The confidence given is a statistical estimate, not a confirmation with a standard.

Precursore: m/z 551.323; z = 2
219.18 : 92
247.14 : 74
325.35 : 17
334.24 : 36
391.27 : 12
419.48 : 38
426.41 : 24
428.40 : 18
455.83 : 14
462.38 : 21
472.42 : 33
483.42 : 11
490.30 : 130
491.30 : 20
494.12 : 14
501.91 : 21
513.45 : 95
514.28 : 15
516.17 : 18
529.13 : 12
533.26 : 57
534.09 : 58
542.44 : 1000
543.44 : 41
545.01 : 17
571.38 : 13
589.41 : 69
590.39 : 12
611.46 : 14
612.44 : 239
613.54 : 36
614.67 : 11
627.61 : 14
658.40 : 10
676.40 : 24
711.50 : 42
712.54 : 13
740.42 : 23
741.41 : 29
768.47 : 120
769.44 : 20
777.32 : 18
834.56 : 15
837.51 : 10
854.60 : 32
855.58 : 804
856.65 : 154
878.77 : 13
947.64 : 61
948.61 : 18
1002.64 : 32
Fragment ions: 426.41 -> y4, 513.45 -> y5 +S, 612.44 -> y6 +V, 711.50 -> y7 +V, 768.47 -> y8 +G, 855.58 -> y9 +S, 1002.64 -> y10 +F, 501.91 -> y10^2, 247.14 -> b2 +VF, 334.24 -> b3 +S, 490.30 -> b5 +GV, 589.41 -> b6 +V, 676.40 -> b7 +S, 947.64 -> b10 +TGL, 472.42 -> b5-H2O, 219.18 -> a2, 462.38 -> a5, 542.44 -> p-H2O^2, 491.30 -> b5 iso1, 514.28 -> y5 iso1, 590.39 -> b6 iso1, 613.54 -> y6 iso1, 712.54 -> y7 iso1, 769.44 -> y8 iso1, 856.65 -> y9 iso1, 948.61 -> b10 iso1
Peptide candidates:
#1 VFSGVVSTGLK(+8), near certain
Modified residues: a heavy SILAC label on K11
Formula: C44[13C]6H84N10[15N]2O15
Calculated mass: 1100.6321 Da
Intensity explained: 86%
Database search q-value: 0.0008
Protein match: Elongation factor 2 (Eef2, P58252)
Taxon: Mus musculus
Precursor neutral mass: 1100.631 Da
Order not shown by the fragments: T8-L10

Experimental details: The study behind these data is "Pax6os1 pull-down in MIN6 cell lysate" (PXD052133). Organism: Mus musculus. The sample: strain: MIN6; material: cell lysate; treatment: RNA pull-down; bait: Pax6os1 (heavy) mixed with Slc16a1 3' UTR control (light). The proteins were cleaved with trypsin. Acquisition: CID on Orbitrap Fusion. Fragment tolerance: 0.5 m/z.